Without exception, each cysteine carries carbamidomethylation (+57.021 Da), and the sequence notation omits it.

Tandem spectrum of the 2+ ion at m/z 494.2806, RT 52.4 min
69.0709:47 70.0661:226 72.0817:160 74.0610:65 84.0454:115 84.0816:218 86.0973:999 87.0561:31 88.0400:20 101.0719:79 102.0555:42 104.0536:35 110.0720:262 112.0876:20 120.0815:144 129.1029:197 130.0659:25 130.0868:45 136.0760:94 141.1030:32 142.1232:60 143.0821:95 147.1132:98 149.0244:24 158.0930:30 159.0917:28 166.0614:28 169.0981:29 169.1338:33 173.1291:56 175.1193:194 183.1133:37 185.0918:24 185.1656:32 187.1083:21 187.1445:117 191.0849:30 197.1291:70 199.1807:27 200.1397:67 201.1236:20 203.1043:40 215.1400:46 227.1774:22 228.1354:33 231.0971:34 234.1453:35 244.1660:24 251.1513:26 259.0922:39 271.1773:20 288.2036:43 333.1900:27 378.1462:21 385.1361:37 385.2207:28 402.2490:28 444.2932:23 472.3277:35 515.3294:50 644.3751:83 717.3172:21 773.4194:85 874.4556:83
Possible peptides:
1) ITEELNLR, very high, 99%
Calculated monoisotopic mass: 986.5397 Da | Precursor mass error: +7.1 ppm | Matched intensity: 44% | Bonds covered: 7 of 7 | From protein: Vacuolar protein sorting-associated protein 72 homolog (VPS72, Q15906) | Observed mass: 986.547 Da | Order taken from the database: none
Fragment annotation: 74.06 Imm-T | 84.05 Imm-E-H2O | 86.10 Imm-L/I | 87.06 Imm-N | 102.06 Imm-E | 112.09 Imm-R-NH3 | 158.09 y1-NH3 | 175.12 y1 | 187.14 a2 | 197.13 b2-H2O | 215.14 b2 | 271.18 y2-NH3 | 288.20 y2 | 385.22 y3-NH3 | 402.25 y3 | 515.33 y4 | 644.38 y5 | 773.42 y6 | 874.46 y7

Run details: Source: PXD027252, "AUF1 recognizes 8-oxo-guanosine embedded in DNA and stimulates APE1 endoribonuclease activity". Species sampled: Homo sapiens. Conditions of this sample: treatment: bait: dsDNA with 8-oxo-riboG. Proteolysis was carried out with trypsin. Instrument: Q Exactive; fragmentation: HCD.